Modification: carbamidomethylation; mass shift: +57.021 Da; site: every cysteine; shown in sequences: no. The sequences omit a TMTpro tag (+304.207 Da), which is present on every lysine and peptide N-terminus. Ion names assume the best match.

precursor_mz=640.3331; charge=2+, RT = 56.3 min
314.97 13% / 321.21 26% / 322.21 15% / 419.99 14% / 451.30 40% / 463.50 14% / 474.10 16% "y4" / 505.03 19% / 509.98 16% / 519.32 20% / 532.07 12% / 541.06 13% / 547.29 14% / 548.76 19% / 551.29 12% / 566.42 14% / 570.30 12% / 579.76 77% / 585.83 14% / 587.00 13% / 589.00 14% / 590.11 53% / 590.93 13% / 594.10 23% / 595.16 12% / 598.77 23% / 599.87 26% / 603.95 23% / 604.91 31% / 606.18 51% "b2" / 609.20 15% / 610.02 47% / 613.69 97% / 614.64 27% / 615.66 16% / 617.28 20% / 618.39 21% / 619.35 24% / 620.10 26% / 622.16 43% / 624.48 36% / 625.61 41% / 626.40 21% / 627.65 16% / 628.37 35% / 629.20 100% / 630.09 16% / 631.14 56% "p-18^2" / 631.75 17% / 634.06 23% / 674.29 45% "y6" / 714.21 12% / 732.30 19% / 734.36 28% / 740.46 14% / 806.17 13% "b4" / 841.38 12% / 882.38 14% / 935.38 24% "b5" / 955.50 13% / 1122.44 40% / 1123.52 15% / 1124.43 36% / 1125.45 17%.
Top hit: WDAEELGR
Posterior probability: 85%
Molecular formula: C50[13C]7H87N13[15N]2O18 | Share of listed intensity explained: 12% | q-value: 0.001 | Organism: Homo sapiens

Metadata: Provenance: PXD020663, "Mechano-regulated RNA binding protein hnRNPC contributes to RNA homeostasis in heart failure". The sample was taken from Homo sapiens. Proteolysis was carried out with trypsin. Acquired on Orbitrap Fusion Lumos with CID. Fragments were measured at unit resolution, so match them within 0.5 m/z.